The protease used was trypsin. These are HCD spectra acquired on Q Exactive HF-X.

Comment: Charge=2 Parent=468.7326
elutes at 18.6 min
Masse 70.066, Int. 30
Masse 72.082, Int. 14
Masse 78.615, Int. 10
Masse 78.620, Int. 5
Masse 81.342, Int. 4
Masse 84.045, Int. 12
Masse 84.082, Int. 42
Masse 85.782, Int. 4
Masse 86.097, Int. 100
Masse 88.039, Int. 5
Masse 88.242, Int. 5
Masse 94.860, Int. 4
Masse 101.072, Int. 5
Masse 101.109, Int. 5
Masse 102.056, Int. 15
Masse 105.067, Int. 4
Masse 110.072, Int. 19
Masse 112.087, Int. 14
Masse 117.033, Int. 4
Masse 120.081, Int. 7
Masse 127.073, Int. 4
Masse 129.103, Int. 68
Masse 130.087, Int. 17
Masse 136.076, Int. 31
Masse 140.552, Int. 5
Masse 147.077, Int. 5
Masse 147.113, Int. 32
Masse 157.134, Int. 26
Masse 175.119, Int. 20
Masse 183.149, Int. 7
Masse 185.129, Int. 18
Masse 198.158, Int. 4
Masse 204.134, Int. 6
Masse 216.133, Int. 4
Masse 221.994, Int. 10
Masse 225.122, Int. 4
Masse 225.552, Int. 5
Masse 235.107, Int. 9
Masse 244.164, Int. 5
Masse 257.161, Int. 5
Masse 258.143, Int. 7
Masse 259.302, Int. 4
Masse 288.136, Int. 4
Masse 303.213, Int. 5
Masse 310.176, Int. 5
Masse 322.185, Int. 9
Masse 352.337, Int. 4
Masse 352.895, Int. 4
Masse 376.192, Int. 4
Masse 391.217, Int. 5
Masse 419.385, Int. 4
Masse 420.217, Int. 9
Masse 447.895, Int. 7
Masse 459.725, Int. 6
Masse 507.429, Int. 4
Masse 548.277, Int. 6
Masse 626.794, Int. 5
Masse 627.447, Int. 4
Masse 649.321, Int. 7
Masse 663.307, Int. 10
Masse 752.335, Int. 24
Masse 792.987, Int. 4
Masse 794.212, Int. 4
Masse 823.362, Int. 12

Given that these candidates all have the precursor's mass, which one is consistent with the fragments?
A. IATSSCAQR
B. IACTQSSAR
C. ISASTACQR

B

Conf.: almost certain
Marked peaks:
- 175.12: y1
- 420.22: y4
- 548.28: y5
- 649.32: y6
- 752.34: y7
- 823.36: y8
- 185.13: b2
- 288.14: b3
- 157.13: a2
- 459.73: precursor-18(2+)
- 84.05: imm(Q-17)
- 86.10: imm(L/I)
- 101.07: imm(Q)
- 112.09: imm(R-17)